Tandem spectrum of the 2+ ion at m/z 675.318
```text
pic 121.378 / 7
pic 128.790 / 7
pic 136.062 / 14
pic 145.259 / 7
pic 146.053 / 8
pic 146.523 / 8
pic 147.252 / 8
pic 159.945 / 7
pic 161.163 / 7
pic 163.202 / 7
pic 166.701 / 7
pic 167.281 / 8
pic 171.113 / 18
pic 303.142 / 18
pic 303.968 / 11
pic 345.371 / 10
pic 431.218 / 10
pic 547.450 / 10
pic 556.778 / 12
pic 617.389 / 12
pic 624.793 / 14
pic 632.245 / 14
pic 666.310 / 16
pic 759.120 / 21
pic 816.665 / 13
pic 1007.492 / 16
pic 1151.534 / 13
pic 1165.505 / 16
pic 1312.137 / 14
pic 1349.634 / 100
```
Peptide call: TPSGNNLSNGSSSK
Confidence in the match: high, 90%
Mods: none
Calculated mass: 1348.6219 Da
Cleavages seen: 4 of 13
Fragment annotation:
ion	m/z
a2	171.113
y13++	624.793
y7	666.310
y10	1007.492
y12	1151.534
precursor	1349.634

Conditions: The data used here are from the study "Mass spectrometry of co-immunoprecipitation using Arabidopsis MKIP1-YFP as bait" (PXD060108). Organism(s): Arabidopsis thaliana. Soluble leaf proteins immunoprecipitated with anti-YFP µMACS beads; TCA precipitation, microwave trypsin digestion, optional Phoenix cleanup; nanoAcquity C18 90-min gradient, Q Exactive DDA top12 HCD; MaxQuant. Sample conditions: strain: Col-0; extract: anti-YFP co-immunoprecipitate. Enzyme: trypsin. Mass spectrometer used: Q Exactive. Where isotope peaks gave a fragment's charge, it was converted to its singly charged m/z.